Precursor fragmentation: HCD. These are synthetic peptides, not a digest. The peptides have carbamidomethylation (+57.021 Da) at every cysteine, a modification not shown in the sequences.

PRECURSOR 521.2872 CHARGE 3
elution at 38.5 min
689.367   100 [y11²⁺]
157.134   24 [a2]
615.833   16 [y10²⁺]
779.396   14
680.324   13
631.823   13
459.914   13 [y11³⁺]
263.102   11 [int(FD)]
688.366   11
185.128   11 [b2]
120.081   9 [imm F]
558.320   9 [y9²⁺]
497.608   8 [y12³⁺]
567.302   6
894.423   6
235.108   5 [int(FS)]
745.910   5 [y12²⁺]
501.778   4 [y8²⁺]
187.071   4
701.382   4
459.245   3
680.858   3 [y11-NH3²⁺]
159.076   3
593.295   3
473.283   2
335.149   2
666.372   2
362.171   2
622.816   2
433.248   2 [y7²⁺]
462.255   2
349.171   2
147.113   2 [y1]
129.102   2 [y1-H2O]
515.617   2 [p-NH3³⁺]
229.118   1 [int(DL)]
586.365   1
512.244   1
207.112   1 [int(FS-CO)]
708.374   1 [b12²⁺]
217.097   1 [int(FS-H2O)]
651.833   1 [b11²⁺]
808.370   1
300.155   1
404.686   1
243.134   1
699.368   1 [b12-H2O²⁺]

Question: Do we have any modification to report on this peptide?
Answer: Negative.

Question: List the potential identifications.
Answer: ALFDLHQRFSSLK
Estimated probability: 0.99